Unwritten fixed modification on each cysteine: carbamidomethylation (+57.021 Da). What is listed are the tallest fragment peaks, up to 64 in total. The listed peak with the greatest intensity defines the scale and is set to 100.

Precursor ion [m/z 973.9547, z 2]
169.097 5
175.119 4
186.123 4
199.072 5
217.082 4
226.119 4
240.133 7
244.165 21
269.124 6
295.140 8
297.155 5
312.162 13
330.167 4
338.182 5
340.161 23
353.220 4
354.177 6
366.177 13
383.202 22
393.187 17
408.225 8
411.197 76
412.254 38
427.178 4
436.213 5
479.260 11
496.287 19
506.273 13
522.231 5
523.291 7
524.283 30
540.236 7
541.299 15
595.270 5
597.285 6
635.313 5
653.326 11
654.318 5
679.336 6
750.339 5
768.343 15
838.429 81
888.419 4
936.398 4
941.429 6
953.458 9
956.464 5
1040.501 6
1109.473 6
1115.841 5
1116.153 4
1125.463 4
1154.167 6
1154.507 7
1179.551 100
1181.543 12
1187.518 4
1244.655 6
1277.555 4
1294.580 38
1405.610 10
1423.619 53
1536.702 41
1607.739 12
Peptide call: GGGPAAIEDPEDPAEEPAPK - 0.99
Modifications: none; Chemical formula: C83H127N21O33; Precursor mass error: +2.2 ppm; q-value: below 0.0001
Matched peaks: 169.10: internal-PA, 226.12: internal-GPA, 240.13: internal-PAA, 244.17: y(2), 269.12: b(4), 297.16: internal-GPAA, 340.16: b(5), 353.22: internal-PAAI, 383.20: a(6), 393.19: b(6)-H2O, 411.20: b(6), 412.25: y(4), 427.18: internal-PAEE, 496.29: a(7), 506.27: b(7)-H2O, 523.29: y(5)-H2O, 524.28: b(7), 541.30: y(5), 595.27: internal-PAEEPA, 597.29: internal-PAAIED, 635.31: b(8)-H2O, 653.33: b(8), 750.34: b(9)-H2O, 838.43: y(8), 888.42: y(17) 2+, 953.46: y(9), 1109.47: b(12), 1179.55: y(11), 1277.56: b(14), 1294.58: y(12), 1405.61: y(13)-H2O, 1423.62: y(13), 1536.70: y(14), 1607.74: y(15)

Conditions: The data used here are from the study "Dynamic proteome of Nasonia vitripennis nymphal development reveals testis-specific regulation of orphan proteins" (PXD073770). The sample was prepared from Nasonia vitripennis. Enzyme used for proteolysis: trypsin. For these measurements the instrument was Q Exactive HF.